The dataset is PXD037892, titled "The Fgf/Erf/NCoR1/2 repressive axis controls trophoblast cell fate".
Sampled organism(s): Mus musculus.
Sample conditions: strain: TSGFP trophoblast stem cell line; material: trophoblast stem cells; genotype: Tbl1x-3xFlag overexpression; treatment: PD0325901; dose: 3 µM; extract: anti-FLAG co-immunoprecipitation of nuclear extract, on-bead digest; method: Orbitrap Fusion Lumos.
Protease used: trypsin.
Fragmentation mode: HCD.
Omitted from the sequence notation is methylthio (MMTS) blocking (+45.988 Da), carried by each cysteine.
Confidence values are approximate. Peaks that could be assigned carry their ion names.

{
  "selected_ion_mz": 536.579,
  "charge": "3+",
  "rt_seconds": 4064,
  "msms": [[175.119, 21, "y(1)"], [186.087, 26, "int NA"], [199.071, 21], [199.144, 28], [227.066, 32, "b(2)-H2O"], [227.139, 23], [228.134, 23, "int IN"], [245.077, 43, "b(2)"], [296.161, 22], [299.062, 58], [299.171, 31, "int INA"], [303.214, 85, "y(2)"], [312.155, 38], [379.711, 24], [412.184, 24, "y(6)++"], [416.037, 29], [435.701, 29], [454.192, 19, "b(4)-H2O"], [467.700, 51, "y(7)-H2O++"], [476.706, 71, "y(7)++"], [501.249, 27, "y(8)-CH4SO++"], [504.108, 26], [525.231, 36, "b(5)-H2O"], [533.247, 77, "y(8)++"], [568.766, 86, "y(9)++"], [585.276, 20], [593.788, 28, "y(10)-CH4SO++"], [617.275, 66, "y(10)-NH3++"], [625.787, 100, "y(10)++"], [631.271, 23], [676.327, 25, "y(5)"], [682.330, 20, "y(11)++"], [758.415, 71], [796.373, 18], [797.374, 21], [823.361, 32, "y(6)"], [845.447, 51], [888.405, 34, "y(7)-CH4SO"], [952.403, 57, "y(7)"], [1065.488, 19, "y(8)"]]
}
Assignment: EDINAIEM[+15.9949]EEDKR
Assignment confidence: 99%
Mods: oxidation on M8 | Calculated mass: 1606.7145 Da | Matched intensity: 67% | Cleavages seen: 9 of 12 | Organism: Mus musculus | Observed mass: 1606.715 Da | Residues the ladder does not order: E1-D2, E9-D11